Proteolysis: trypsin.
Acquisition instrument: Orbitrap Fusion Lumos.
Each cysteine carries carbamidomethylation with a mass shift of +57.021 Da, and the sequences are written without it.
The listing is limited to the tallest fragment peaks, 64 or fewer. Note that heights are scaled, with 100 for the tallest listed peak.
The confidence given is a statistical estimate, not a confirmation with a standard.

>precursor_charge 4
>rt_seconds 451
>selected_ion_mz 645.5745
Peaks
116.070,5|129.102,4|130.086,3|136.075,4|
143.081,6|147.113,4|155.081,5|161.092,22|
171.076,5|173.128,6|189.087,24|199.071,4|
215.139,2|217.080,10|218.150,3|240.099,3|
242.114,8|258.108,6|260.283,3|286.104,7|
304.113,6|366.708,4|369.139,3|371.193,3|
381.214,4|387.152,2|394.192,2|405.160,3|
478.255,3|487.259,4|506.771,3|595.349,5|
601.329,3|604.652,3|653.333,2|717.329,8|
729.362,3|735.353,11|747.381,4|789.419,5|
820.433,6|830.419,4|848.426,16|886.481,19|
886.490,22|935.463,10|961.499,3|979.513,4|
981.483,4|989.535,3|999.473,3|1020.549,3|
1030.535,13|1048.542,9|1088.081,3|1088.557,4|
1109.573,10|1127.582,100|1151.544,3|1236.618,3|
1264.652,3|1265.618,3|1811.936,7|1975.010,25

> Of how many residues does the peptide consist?
Residue count: 25.

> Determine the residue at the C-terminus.
It is lysine (K).

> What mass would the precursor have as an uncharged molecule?
First m/z − 1.00728, then × 4: 2578.269 Da.

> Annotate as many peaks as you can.
147.113 [y1], 218.150 [y2], 381.214 [y3], 595.349 [y5], 366.708 [y6(2+)], 789.419 [y7], 886.481 [y8], 487.259 [y9(2+)], 1030.535 [y10], 1127.582 [y11], 1811.936 [y18], 604.652 [y18(3+)], 1975.010 [y19], 1088.081 [y21(2+)], 189.087 [b2], 405.160 [b4], 129.102 [y1-18], 130.086 [y1-17], 478.255 [y9-18(2+)], 506.771 [y10-18(2+)], 1109.573 [y11-18], 171.076 [b2-18], 258.108 [b3-18], 387.152 [b4-18], 161.092 [a2], 155.081 [internal-PG], 199.071 [internal-SE-18], 215.139 [internal-TI], 217.080 [internal-SE], 242.114 [internal-PGS], 286.104 [internal-SSE-18], 304.113 [internal-SSE], 136.075 [Imm-Y]

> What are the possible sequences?
TSSESIYSRPGSSIPGSPGHTIYAK, near certain